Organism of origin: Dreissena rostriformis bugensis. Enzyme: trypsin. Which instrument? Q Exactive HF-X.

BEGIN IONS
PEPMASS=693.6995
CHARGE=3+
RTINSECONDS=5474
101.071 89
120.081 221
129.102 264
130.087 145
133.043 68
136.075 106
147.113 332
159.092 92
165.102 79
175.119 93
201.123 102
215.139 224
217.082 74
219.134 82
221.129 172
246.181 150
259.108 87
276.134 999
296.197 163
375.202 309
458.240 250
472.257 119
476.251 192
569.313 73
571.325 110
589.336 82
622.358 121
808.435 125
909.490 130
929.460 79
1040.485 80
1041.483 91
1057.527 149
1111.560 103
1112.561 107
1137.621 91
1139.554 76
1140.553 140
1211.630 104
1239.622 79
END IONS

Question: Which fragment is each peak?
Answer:
147.113  y1 +K
622.358  y5
808.435  y6 +W
909.490  y7 +T
217.082  b2 +SE
472.257  b4 +VR
569.313  b5 +P
929.460  b9
1057.527  b10 +Q
129.102  y1-H2O
130.087  y1-NH3
1040.485  b10-NH3
476.251  int YQAL
101.071  imm. Q
136.075  imm. Y
159.092  imm. W
1041.483  b10-NH3 M+1

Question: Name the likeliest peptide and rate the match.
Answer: {"SEVRPTTTGQLTWYQALK": "confident"}

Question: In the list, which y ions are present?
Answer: y1, y5, y6 and y7.

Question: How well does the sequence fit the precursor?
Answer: A theoretical m/z of 693.7005 puts the error at -1.4 ppm.

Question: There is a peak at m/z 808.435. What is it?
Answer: The signal at m/z 808.435 corresponds to y6, namely the last 6 residues (WYQALK), charge 1+.

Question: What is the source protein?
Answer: Peripheral-type benzodiazepine receptor (DPMN_109227, A0A9D4QLY6, Dreissena polymorpha), residues 27 to 44.